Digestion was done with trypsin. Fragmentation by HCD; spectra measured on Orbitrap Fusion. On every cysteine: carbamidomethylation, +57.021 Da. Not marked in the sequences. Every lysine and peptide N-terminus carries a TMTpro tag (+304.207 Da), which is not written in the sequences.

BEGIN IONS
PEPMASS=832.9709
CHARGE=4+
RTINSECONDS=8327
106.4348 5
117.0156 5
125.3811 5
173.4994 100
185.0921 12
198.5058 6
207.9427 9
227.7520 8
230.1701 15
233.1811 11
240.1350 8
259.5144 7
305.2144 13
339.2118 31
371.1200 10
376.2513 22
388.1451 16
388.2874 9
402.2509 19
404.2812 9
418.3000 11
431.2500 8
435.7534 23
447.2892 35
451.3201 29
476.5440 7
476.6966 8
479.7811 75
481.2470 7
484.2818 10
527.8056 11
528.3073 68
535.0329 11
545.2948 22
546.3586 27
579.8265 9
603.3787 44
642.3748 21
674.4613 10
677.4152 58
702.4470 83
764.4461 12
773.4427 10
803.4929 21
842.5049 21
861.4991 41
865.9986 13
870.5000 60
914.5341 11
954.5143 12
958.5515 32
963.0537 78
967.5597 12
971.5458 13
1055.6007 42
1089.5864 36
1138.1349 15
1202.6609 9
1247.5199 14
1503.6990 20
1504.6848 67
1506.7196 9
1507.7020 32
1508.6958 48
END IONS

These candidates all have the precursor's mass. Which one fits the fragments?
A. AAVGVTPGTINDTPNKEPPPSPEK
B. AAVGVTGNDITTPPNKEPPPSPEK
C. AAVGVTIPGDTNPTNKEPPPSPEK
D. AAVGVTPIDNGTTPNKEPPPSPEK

B.

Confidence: almost certain, 99%
Marked peaks:
  185.0921 int PS
  305.2144 tag ion
  339.2118 y3(2+)
  376.2513 b1
  388.1451 int TGND
  431.2500 y5(2+)
  447.2892 b2
  451.3201 y1
  479.7811 y6(2+)
  528.3073 y7(2+)
  546.3586 b3
  603.3787 b4
  642.3748 y12(3+)
  677.4152 y3
  702.4470 b5
  764.4461 y4
  773.4427 int PNKE
  803.4929 b6
  842.5049 b7-H2O
  861.4991 y5
  865.9986 y10(2+)
  870.5000 int PPNKE
  914.5341 y11(2+)
  958.5515 y6
  963.0537 y12(2+)
  967.5597 int PPNKEP
  1055.6007 y7
  1089.5864 b9
  1202.6609 b10